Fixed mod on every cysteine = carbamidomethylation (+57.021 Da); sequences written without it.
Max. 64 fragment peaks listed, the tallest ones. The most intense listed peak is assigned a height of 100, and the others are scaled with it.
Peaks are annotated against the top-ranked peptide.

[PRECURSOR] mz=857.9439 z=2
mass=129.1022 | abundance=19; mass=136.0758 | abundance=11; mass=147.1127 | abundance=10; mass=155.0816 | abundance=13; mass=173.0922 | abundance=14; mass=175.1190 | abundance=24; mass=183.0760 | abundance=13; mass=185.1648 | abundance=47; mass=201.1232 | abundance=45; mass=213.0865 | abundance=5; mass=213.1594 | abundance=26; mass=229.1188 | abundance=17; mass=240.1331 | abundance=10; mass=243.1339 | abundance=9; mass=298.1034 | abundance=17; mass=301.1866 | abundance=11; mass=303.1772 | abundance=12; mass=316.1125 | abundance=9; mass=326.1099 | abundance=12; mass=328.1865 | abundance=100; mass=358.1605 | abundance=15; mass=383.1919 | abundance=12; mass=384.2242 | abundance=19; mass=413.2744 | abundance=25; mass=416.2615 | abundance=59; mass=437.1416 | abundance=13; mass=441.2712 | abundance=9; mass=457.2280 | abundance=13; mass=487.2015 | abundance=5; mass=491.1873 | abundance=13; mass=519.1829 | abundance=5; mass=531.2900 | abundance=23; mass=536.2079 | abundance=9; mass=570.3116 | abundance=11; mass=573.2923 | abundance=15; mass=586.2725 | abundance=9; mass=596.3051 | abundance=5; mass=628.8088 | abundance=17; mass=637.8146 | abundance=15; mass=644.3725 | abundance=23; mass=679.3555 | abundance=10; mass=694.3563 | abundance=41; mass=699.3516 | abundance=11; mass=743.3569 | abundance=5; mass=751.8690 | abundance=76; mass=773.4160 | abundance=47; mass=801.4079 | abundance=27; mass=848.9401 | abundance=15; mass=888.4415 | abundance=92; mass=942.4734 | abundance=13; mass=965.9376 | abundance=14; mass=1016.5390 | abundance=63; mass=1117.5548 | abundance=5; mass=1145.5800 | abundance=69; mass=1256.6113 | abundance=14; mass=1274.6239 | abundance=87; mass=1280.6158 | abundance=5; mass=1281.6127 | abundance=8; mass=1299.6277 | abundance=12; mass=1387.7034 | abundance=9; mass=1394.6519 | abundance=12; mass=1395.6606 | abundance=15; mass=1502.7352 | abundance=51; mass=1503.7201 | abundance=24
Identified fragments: 175.12 [y1]; 185.16 [a2]; 201.12 [int(DI-CO)]; 213.16 [b2]; 229.12 [int(DI)]; 243.13 [int(IE)]; 303.18 [y2]; 328.19 [b3]; 358.16 [int(DIE)]; 413.27 [a4]; 416.26 [y3]; 441.27 [b4]; 457.23 [int(VDIE)]; 487.20 [int(DIEE)]; 531.29 [y4]; 570.31 [b5]; 573.29 [y9^2]; 628.81 [y10-H2O^2]; 637.81 [y10^2]; 644.37 [y5]; 694.36 [y11^2]; 699.35 [b6]; 743.36 [y12-NH3^2]; 751.87 [y12^2]; 773.42 [y6]; 801.41 [y13^2]; 848.94 [parent-H2O^2]; 888.44 [y7]; 942.47 [b8]; 1016.54 [y8]; 1145.58 [y9]; 1256.61 [y10-H2O]; 1274.62 [y10]; 1281.61 [b11-H2O]; 1299.63 [b11]; 1387.70 [y11]; 1502.74 [y12]
Possible identities:
1) LVDIEEKDELDLQR	0.99
PTMs: none
Calculated monoisotopic mass: 1713.8785 Da
Error: -3.1 ppm
Matched intensity: 79%
Order taken from the database: none

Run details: In terms of species, the sample is from Homo sapiens. Experimental condition: run type: fraction series; strain: MHCC97H; material: cells; health: hepatocellular carcinoma; method: Q Exactive, data-dependent LC-MS/MS; fraction: fraction 21. Note that fragmentation was by HCD.